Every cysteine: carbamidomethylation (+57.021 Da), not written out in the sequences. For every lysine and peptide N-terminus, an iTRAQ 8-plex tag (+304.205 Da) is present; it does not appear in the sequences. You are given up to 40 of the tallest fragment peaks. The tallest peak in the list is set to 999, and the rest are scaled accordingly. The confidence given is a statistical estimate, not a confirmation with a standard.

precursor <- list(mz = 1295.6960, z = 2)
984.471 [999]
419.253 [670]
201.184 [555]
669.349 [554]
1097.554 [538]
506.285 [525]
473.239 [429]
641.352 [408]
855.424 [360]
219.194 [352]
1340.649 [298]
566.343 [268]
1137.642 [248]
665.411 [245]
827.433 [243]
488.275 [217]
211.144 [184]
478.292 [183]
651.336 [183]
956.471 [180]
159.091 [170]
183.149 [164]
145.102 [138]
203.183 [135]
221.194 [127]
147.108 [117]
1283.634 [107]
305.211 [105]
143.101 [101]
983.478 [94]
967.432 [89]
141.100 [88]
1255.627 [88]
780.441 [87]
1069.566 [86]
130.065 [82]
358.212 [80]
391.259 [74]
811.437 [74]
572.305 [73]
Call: NSYWELWGLPLFDVKD
Reliability: very high, 99%
Modified residues: only the fixed ones
Chemical formula: C110[13C]14H180N26[15N]2O32
Theoretical neutral mass: 2589.3729 Da
Mass error: +1.8 ppm
Share of listed intensity explained: 79%
Protein: Multifunctional fusion protein (rbcS, A0T0E2)
Peptide ends: one end was not made by the enzyme
Order not shown by the fragments: P10-F12, K15-D16
Ions assigned: y2 (566.34), y3 (665.41), y4 (780.44), y7 (1137.64), b1 (419.25), b2 (506.29), b3 (669.35), b4 (855.42), b5 (984.47), b6 (1097.55), b7 (1283.63), b8 (1340.65), b2-H2O (488.28), b3-H2O (651.34), b5-NH3 (967.43), a1 (391.26), a2 (478.29), a3 (641.35), a4 (827.43), a5 (956.47), LP-CO internal (183.15), LP internal (211.14), PLF internal (358.21), PLFD internal (473.24), PLFDV internal (572.31), Imm-W (159.09), whole tag (305.21)

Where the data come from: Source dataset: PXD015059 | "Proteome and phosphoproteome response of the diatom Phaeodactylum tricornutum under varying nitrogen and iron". This sample is of Phaeodactylum tricornutum origin. Conditions of this sample: material: cells. The peptides come from proteins digested with trypsin. Instrument for these spectra: LTQ Orbitrap Velos.